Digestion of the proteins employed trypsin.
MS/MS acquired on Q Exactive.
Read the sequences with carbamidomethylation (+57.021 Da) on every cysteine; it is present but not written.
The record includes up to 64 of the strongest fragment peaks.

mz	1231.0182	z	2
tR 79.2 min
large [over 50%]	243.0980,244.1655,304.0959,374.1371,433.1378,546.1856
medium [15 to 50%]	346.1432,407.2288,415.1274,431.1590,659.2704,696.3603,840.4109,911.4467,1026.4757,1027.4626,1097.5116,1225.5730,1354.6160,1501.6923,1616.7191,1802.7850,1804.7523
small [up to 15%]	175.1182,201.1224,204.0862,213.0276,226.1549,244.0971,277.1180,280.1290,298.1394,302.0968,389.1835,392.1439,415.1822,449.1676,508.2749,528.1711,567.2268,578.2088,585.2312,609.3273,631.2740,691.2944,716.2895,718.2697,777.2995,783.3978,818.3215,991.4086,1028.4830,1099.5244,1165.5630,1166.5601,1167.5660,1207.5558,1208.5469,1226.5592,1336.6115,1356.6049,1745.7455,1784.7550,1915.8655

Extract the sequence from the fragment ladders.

At charge 2+, a precursor m/z of 1231.0182 gives a neutral mass of 2460.022 Da.

Take water plus a proton (19.018) as the start and read the y series from the C-terminus:
y2 244.1655: +225.1477 = perhaps K + P (order unknown)
y3 407.2288: +163.0633 = Y
y4 508.2749: +101.0461 = T
y5 609.3273: +101.0524 = T
y6 696.3603: +87.0330 = S
y7 783.3978: +87.0375 = S
y8 840.4109: +57.0131 = G
y9 911.4467: +71.0358 = A
y10 1026.4757: +115.0290 = D
y11 1097.5116: +71.0359 = A
y12 1225.5730: +128.0614 = Q
y13 1354.6160: +129.0430 = E
y14 1501.6923: +147.0763 = F
y15 1616.7191: +115.0268 = D
y16 1745.7455: +129.0264 = E
y17 1802.7850: +57.0395 = G
y18 1915.8655: +113.0805 = L/I
From the end of the y ladder to the whole peptide (MH+): 545.16 = an open gap

The b ladder begins at 1.007 (a proton) and is read from the N-terminus:
b2 243.0980: +242.0907 = perhaps N + Q (order unknown)
b3 374.1371: +131.0391 = M
b4 431.1590: +57.0219 = G
b5 546.1856: +115.0266 = D
b6 659.2704: +113.0848 = L/I
b7 716.2895: +57.0191 = G

So far the sequence reads [242.0907]MGDLGEDFEQADAGSSTTY[225.1477], with masses in place of the unread parts. Leu and Ile weigh the same, so both are written L.

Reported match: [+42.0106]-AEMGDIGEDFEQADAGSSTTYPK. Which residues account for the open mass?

- [+42.0106]-AE: calculated 242.090, observed 242.0907
- PK: calculated 225.148, observed 225.1477
Its calculated mass is 2460.027 Da, and the precursor gives 2460.022.

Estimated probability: 0.99
Assigned peaks:
244.1655 → y2
304.0959 → int(MGD)
243.0980 → b2
546.1856 → b5
374.1371 → b3
433.1378 → int(EMGD)
1802.7850 → y17
911.4467 → y9
1026.4757 → y10
840.4109 → y8
1097.5116 → y11
659.2704 → b6
431.1590 → b4
407.2288 → y3
1225.5730 → y12
1354.6160 → y13
1616.7191 → y15
346.1432 → a3
696.3603 → y6
1501.6923 → y14
226.1549 → y2-H2O
783.3978 → y7
609.3273 → y5
528.1711 → b5-H2O
1208.5469 → y12-NH3
716.2895 → b7
508.2749 → y4
631.2740 → a6
1784.7550 → y17-H2O
1745.7455 → y16
277.1180 → int(FE)
392.1439 → int(EDF)
302.0968 → int(GED)
1336.6115 → y13-H2O
415.1822 → int(DIGE)
1915.8655 → y18
1207.5558 → y12-H2O
449.1676 → int(GEDF)